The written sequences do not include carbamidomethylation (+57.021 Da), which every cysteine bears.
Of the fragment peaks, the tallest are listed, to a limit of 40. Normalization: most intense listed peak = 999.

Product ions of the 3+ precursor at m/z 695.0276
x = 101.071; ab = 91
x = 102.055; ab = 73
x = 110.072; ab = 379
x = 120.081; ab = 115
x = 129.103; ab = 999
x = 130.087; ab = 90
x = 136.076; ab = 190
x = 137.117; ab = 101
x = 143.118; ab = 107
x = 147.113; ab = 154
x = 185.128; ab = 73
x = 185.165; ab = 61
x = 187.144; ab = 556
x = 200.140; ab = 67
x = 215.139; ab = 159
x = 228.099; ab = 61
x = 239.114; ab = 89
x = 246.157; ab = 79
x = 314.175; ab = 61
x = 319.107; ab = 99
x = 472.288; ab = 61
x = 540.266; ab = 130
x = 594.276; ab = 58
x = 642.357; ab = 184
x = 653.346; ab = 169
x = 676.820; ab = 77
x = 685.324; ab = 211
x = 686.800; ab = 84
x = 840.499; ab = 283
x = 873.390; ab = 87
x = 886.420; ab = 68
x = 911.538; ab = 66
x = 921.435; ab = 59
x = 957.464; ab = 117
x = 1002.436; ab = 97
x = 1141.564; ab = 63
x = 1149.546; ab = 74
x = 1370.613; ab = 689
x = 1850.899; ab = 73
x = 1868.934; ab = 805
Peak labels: 102.06 imm E, 185.13 y1, 187.14 a2, 215.14 b2, 314.18 y2, 540.27 y4, 653.35 y5, 1850.90 y15-H2O, 1868.93 y15
Candidates, best first:
1. TLSENR(+10.01)PEEK(+8.01)LDLPEER(+10.01) [60%]
Measured neutral mass: 2082.061 Da

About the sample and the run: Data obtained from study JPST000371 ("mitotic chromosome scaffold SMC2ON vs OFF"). Derived from Gallus gallus. The study compares the protein composition of mitotic chromosome scaffolds from chicken cells with the condensin subunit SMC2 switched on or off. It uses SILAC labelling so that both conditions are mixed and quantified within the same runs. The sample: material: mitotic chromosome scaffold; silac mix: SMC2 on versus SMC2 off. Peptides were produced with trypsin as the protease. MS used: LTQ Orbitrap Velos.